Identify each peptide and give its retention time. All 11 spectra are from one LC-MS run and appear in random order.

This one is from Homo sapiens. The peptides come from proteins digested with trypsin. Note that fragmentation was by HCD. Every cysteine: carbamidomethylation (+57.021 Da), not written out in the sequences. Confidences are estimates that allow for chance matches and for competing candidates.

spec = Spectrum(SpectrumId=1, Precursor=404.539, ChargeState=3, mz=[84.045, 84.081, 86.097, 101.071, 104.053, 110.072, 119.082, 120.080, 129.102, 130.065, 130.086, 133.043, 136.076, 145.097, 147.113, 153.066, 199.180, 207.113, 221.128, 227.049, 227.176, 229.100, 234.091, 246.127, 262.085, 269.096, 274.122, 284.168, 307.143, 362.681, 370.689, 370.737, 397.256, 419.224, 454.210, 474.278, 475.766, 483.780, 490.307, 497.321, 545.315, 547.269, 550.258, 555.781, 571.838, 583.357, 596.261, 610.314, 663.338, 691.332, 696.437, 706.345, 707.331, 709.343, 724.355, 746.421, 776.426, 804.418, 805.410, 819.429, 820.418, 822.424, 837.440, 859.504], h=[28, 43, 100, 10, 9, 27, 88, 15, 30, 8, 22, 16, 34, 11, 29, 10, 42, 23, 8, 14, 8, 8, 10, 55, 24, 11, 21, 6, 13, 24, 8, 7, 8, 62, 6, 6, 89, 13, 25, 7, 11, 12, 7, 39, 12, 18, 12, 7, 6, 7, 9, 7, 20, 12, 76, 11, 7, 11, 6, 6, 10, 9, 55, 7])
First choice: TCLINRFCK
Probability correct: 99%
Peak identities:
147.113  y(1)
307.143  y(2)
454.210  y(3)
610.314  y(4)
724.355  y(5)
362.681  y(5)(2+)
837.440  y(6)
419.224  y(6)(2+)
475.766  y(7)(2+)
555.781  y(8)(2+)
262.085  b(2)
129.102  y(1)-18
130.086  y(1)-17
707.331  y(5)-17
820.418  y(6)-17
547.269  y(8)-17(2+)
234.091  a(2)
199.180  LI-28 internal
227.176  LI internal
246.127  CL-28 internal
274.122  CL internal
497.321  LINR internal
84.081  K-17 immonium
86.097  L/I immonium
120.080  F immonium
133.043  C(cam) immonium
Recorded at 38.2 min

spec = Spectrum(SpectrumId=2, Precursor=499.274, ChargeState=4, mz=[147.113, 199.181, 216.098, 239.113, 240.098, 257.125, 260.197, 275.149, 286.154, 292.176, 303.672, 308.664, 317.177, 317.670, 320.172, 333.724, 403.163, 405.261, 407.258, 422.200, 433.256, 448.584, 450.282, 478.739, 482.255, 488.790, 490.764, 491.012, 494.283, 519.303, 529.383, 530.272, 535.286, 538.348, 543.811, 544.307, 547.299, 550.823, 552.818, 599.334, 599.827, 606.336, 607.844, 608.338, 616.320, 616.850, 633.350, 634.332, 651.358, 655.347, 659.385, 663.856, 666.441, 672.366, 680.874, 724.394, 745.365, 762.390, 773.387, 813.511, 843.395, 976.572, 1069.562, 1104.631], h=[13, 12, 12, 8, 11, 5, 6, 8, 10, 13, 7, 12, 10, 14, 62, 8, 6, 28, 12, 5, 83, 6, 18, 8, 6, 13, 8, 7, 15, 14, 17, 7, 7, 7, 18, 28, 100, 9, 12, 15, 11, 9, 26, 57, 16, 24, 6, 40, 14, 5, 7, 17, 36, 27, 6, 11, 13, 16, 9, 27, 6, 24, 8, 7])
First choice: RYLNSQQQYFHRLLK
Probability correct: 99%
Peak identities:
147.113  y(1)
260.197  y(2)
529.383  y(4)
666.441  y(5)
333.724  y(5)(2+)
813.511  y(6)
407.258  y(6)(2+)
976.572  y(7)
488.790  y(7)(2+)
1104.631  y(8)
552.818  y(8)(2+)
616.850  y(9)(2+)
680.874  y(10)(2+)
724.394  y(11)(2+)
320.172  b(2)
433.256  b(3)
547.299  b(4)
634.332  b(5)
317.670  b(5)(2+)
762.390  b(6)
544.307  y(8)-17(2+)
608.338  y(9)-17(2+)
672.366  y(10)-17(2+)
530.272  b(4)-17
616.320  b(5)-18
308.664  b(5)-18(2+)
745.365  b(6)-17
292.176  a(2)
405.261  a(3)
519.303  a(4)
606.336  a(5)
216.098  SQ internal
257.125  QQ internal
Recorded at 45.5 min

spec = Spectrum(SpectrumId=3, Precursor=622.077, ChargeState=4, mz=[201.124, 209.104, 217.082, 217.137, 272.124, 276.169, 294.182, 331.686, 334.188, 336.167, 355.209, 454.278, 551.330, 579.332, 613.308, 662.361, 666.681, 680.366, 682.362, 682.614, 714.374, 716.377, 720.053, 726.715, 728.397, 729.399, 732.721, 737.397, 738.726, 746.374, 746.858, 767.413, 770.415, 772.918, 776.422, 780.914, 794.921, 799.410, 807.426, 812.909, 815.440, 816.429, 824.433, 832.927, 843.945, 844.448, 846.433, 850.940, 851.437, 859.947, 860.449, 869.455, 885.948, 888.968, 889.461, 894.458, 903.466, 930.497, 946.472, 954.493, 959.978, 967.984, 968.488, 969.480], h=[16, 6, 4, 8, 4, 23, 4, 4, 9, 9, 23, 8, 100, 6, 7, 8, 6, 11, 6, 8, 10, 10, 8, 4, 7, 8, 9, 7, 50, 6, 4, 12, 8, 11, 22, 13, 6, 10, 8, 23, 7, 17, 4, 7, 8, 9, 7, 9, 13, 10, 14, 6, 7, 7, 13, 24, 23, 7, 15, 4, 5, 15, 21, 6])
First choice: [Carbamyl]-DLGQRVSFLTRDLSSSEPVHAK
Probability correct: 99%
Peak identities:
355.209  y(3)
454.278  y(4)
551.330  y(5)
276.169  y(5)(2+)
680.366  y(6)
767.413  y(7)
770.415  y(14)(2+)
843.945  y(15)(2+)
738.726  y(20)(3+)
776.422  y(21)(3+)
272.124  b(2)
613.308  b(5)
799.410  b(7)
946.472  b(8)
716.377  b(12)(2+)
772.918  b(13)(2+)
816.429  b(14)(2+)
859.947  b(15)(2+)
903.466  b(16)(2+)
967.984  b(17)(2+)
201.124  y(2)-17
662.361  y(6)-18
331.686  y(6)-18(2+)
807.426  b(14)-18(2+)
850.940  b(15)-18(2+)
851.437  b(15)-17(2+)
894.458  b(16)-18(2+)
209.104  HA internal
217.082  SE internal
334.188  PVH internal
844.448  y(15)(2+) 13C
860.449  b(15)(2+) 13C
968.488  b(17)(2+) 13C
Recorded at 70.2 min

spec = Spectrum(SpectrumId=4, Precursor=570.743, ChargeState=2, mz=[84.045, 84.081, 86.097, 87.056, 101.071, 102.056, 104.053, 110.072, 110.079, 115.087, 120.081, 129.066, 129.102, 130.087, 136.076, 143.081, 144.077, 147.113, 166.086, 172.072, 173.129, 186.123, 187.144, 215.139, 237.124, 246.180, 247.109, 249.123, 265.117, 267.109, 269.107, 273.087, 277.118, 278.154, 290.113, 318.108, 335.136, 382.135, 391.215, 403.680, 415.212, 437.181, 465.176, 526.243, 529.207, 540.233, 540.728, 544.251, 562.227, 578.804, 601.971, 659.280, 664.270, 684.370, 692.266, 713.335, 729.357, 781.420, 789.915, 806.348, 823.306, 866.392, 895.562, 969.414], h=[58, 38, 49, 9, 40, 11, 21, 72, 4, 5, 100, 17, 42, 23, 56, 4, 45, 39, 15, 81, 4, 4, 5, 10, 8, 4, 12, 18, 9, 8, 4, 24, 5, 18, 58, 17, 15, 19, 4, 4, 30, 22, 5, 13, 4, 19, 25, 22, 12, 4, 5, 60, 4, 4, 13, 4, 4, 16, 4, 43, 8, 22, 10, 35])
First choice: [Carbamyl]-QYFDEHMK
Probability correct: 99%
Peak identities:
147.113  y(1)
278.154  y(2)
415.212  y(3)
544.251  y(4)
659.280  y(5)
806.348  y(6)
403.680  y(6)(2+)
969.414  y(7)
172.072  b(1)
335.136  b(2)
129.102  y(1)-18
130.087  y(1)-17
526.243  y(4)-18
318.108  b(2)-17
465.176  b(3)-17
144.077  a(1)
562.227  prec-17(2+)
267.109  EH internal
269.107  HM internal
382.135  DEH internal
529.207  FDEH internal
84.045  E-18 immonium
84.081  K-17 immonium
101.071  Q immonium
102.056  E immonium
104.053  M immonium
110.072  H immonium
120.081  F immonium
136.076  Y immonium
Recorded at 43.8 min

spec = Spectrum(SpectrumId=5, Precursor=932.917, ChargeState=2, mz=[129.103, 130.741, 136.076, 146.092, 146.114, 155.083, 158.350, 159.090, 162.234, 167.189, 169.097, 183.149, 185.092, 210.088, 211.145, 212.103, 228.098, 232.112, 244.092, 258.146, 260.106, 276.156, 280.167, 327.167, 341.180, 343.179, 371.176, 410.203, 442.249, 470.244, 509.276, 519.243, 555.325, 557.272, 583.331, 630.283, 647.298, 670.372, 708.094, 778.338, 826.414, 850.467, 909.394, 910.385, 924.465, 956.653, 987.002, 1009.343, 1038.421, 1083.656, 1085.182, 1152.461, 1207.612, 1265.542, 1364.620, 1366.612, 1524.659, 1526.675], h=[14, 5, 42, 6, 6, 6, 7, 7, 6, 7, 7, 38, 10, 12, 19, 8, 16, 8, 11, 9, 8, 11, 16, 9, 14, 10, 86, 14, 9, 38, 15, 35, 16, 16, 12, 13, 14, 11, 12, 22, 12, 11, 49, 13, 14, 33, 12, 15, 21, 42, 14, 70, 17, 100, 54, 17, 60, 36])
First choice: [Carbamyl]-SPICVLNEMMQNEEK
Probability correct: 99%
Peak identities:
276.156  y(2)
519.243  y(4)
647.298  y(5)
778.338  y(6)
909.394  y(7)
1038.421  y(8)
1152.461  y(9)
1265.542  y(10)
1364.620  y(11)
1524.659  y(12)
228.098  b(2)
341.180  b(3)
129.103  y(1)-18
258.146  y(2)-18
630.283  y(5)-17
210.088  b(2)-18
183.149  PI-28 internal
211.145  PI internal
232.112  CV-28 internal
244.092  NE internal
260.106  CV internal
371.176  PIC internal
470.244  PICV internal
583.331  PICVL internal
Recorded at 99.4 min

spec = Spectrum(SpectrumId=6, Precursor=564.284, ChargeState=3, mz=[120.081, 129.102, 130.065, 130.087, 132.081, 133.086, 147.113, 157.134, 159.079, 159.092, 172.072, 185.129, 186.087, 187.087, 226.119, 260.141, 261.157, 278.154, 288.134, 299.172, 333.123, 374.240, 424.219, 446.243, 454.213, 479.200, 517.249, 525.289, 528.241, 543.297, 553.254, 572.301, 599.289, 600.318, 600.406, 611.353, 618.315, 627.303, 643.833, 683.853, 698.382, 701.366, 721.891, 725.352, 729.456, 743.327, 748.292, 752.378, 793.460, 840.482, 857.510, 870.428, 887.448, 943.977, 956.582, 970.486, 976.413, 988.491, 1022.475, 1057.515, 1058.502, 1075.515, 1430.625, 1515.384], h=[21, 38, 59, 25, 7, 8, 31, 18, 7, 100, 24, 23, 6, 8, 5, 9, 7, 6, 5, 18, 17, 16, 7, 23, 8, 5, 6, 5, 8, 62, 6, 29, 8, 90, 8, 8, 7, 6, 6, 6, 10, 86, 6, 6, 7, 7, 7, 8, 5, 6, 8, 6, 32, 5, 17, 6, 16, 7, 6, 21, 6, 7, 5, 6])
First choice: IANSMVSTWTGPPAMK
Probability correct: 99%
Peak identities:
147.113  y(1)
278.154  y(2)
446.243  y(4)
543.297  y(5)
600.318  y(6)
701.366  y(7)
887.448  y(8)
988.491  y(9)
1075.515  y(10)
185.129  b(2)
299.172  b(3)
517.249  b(5)
129.102  y(1)-18
130.087  y(1)-17
260.141  y(2)-18
870.428  y(8)-17
970.486  y(9)-18
1057.515  y(10)-18
1058.502  y(10)-17
599.289  b(6)-17
157.134  a(2)
186.087  AN internal
288.134  TW internal
333.123  NSM internal
159.092  W immonium
Recorded at 61.6 min

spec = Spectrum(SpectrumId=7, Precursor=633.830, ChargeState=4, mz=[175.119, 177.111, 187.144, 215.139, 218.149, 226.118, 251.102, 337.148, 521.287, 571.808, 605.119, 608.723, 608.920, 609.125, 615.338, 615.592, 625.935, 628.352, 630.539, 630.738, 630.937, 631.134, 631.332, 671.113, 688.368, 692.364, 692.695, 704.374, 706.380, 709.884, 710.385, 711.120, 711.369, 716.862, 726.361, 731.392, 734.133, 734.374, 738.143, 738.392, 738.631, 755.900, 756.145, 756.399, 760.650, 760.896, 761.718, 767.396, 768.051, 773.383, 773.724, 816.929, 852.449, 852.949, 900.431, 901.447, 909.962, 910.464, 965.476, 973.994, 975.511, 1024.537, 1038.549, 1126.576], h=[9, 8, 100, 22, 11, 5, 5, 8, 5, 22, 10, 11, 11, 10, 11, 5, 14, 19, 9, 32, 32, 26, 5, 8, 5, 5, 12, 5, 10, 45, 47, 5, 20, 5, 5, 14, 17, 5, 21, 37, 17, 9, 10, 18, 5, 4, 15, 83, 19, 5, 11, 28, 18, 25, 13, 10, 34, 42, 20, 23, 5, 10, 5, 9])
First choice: TIENKQDAVDYLTWTFLYRR
Probability correct: 99%
Peak identities:
175.119  y(1)
521.287  y(7)(2+)
571.808  y(8)(2+)
628.352  y(9)(2+)
709.884  y(10)(2+)
767.396  y(11)(2+)
816.929  y(12)(2+)
852.449  y(13)(2+)
909.962  y(14)(2+)
973.994  y(15)(2+)
692.364  y(16)(3+)
773.383  y(18)(3+)
215.139  b(2)
1024.537  y(7)-17
901.447  y(14)-17(2+)
965.476  y(15)-17(2+)
187.144  a(2)
692.695  y(16)(3+) 13C
710.385  y(10)(2+) 13C
773.724  y(18)(3+) 13C
852.949  y(13)(2+) 13C
910.464  y(14)(2+) 13C
Recorded at 81.0 min

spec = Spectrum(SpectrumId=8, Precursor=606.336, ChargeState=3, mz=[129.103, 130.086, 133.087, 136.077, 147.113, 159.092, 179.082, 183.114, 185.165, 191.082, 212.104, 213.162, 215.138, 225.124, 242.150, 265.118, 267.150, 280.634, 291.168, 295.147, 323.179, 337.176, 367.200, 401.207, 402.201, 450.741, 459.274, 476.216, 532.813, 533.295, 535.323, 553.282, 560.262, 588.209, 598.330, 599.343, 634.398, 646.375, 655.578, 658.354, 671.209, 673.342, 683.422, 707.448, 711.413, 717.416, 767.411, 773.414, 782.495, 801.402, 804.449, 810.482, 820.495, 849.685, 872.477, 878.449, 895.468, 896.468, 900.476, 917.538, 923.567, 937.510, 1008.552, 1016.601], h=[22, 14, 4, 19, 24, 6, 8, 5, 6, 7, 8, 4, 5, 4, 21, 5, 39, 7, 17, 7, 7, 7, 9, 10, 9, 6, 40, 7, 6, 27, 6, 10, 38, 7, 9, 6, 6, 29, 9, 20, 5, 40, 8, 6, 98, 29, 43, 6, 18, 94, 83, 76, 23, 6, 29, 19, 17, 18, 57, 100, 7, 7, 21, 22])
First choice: TRACALQVLSAILEGSK
Probability correct: 99%
Peak identities:
147.113  y(1)
291.168  y(3)
533.295  y(5)
267.150  y(5)(2+)
646.375  y(6)
717.416  y(7)
804.449  y(8)
917.538  y(9)
459.274  y(9)(2+)
1016.601  y(10)
560.262  b(5)
280.634  b(5)(2+)
673.342  b(6)
337.176  b(6)(2+)
801.402  b(7)
401.207  b(7)(2+)
900.476  b(8)
450.741  b(8)(2+)
129.103  y(1)-18
130.086  y(1)-17
402.201  y(4)-18
773.414  a(7)
872.477  a(8)
185.165  VL-28 internal
213.162  VL internal
242.150  LQ internal
Recorded at 85.6 min

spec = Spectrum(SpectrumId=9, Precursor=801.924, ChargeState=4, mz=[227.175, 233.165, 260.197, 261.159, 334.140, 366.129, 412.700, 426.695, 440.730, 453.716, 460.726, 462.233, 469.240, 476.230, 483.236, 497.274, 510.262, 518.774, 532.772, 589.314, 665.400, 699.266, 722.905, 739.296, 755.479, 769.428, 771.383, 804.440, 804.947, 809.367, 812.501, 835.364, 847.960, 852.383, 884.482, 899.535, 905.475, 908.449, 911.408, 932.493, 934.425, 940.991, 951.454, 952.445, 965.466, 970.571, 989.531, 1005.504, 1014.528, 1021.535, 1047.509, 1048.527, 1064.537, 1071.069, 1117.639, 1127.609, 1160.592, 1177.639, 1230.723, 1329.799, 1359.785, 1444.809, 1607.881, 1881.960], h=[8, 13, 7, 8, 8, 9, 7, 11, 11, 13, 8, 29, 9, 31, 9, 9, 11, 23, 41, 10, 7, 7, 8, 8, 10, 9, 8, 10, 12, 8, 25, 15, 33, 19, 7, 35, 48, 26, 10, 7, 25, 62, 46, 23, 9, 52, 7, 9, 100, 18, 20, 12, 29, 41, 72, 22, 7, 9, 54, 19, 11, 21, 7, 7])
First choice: [Carbamyl]-HADKEDLVILFADSYDVLFASGPRELLK
Probability correct: 98%
Peak identities:
260.197  y(2)
755.479  y(6)
812.501  y(7)
899.535  y(8)
970.571  y(9)
1117.639  y(10)
1230.723  y(11)
1329.799  y(12)
665.400  y(12)(2+)
1444.809  y(13)
722.905  y(13)(2+)
1607.881  y(14)
804.440  y(14)(2+)
847.960  y(15)(2+)
905.475  y(16)(2+)
940.991  y(17)(2+)
1014.528  y(18)(2+)
1071.069  y(19)(2+)
1127.609  y(20)(2+)
739.296  b(6)
852.383  b(7)
426.695  b(7)(2+)
951.454  b(8)
476.230  b(8)(2+)
1064.537  b(9)
532.772  b(9)(2+)
589.314  b(10)(2+)
835.364  b(7)-17
934.425  b(8)-17
1047.509  b(9)-17
1160.592  b(10)-17
227.175  IL internal
233.165  LF-28 internal
261.159  LF internal
334.140  FAD internal
366.129  DSY internal
804.947  y(14)(2+) 13C
Recorded at 101.9 min

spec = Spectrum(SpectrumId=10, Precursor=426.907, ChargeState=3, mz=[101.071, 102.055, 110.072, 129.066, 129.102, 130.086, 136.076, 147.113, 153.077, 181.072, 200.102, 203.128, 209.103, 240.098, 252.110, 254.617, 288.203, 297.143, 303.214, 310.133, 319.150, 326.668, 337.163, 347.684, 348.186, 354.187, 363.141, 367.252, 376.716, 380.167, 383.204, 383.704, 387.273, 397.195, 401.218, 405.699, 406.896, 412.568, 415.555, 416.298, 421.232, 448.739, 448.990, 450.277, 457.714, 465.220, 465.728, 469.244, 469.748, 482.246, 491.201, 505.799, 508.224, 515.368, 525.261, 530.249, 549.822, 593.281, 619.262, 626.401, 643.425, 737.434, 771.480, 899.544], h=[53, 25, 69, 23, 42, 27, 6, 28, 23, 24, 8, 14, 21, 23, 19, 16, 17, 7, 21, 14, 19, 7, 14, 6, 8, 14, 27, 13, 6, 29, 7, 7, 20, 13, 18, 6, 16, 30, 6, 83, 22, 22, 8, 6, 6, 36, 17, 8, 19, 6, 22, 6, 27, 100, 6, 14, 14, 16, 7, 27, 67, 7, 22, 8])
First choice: [Carbamyl]-HAQQQQVIRK
Probability correct: 99%
Peak identities:
147.113  y(1)
303.214  y(2)
416.298  y(3)
515.368  y(4)
643.425  y(5)
771.480  y(6)
899.544  y(7)
450.277  y(7)(2+)
549.822  y(9)(2+)
181.072  b(1)
252.110  b(2)
380.167  b(3)
508.224  b(4)
254.617  b(4)(2+)
129.102  y(1)-18
130.086  y(1)-17
626.401  y(5)-17
363.141  b(3)-17
491.201  b(4)-17
619.262  b(5)-17
310.133  b(5)-17(2+)
153.077  a(1)
421.232  prec-17(3+)
200.102  AQ internal
101.071  Q immonium
110.072  H immonium
Recorded at 15.3 min

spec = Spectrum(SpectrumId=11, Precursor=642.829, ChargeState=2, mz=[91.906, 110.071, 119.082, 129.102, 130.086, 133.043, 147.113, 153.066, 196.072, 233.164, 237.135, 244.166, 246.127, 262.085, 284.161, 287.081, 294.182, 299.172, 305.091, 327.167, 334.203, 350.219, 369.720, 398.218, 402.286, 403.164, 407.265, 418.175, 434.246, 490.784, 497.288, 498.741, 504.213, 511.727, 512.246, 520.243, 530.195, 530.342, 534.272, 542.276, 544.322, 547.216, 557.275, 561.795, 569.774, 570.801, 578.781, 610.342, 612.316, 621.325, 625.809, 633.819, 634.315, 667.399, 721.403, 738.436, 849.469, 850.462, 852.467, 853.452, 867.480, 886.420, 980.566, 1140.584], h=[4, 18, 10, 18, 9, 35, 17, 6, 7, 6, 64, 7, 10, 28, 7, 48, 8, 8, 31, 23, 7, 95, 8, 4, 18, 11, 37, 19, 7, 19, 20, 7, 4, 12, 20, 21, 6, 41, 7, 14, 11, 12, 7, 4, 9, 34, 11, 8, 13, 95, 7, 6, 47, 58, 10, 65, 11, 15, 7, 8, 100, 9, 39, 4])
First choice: [Carbamyl]-TCIEAHQRVK
Probability correct: 99%
Peak identities:
147.113  y(1)
402.286  y(3)
530.342  y(4)
667.399  y(5)
334.203  y(5)(2+)
738.436  y(6)
369.720  y(6)(2+)
867.480  y(7)
434.246  y(7)(2+)
980.566  y(8)
490.784  y(8)(2+)
1140.584  y(9)
570.801  y(9)(2+)
305.091  b(2)
418.175  b(3)
547.216  b(4)
520.243  b(8)(2+)
569.774  b(9)(2+)
129.102  y(1)-18
130.086  y(1)-17
721.403  y(6)-17
849.469  y(7)-18
561.795  y(9)-18(2+)
287.081  b(2)-18
511.727  b(8)-17(2+)
633.819  prec-18(2+)
634.315  prec-17(2+)
403.164  CIE internal
110.071  H immonium
133.043  C(cam) immonium
Recorded at 20.5 min